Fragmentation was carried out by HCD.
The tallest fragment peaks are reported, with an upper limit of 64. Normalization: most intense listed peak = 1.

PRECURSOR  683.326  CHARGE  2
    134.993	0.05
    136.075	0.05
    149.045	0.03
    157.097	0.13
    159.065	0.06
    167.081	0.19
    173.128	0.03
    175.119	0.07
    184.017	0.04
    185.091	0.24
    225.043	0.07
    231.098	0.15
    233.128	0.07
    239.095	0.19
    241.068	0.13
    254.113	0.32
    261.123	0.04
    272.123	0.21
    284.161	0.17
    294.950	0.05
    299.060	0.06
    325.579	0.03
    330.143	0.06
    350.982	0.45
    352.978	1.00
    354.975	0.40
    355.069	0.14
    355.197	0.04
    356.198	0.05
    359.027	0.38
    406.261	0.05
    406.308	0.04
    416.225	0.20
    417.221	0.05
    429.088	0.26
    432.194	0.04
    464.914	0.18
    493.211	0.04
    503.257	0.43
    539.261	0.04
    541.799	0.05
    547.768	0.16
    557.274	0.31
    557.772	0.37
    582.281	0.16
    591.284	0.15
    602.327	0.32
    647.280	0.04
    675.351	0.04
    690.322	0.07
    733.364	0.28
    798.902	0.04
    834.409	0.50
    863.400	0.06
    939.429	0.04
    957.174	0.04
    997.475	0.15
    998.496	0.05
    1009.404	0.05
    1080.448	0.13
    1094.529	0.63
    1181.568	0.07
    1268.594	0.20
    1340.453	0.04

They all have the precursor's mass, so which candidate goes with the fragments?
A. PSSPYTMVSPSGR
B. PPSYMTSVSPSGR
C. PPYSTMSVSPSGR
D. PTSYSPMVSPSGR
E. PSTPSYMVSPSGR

A fits best.

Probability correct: 99%
What each peak is:
y10 1094.529
y8 834.409
y5 503.257
y6 602.327
b3-H2O 254.113
y7 733.364
b2 185.091
b3 272.123
y4 416.225
y12 1268.594
b2-H2O 167.081
internal VSP 284.161
y10++ 547.768
y11-H2O++ 582.281
y11++ 591.284
y9 997.475
a2 157.097
internal PY-CO 233.128
y11 1181.568
y1 175.119
b8 863.400
immonium Y 136.075
internal PY 261.123
internal PYTM 493.211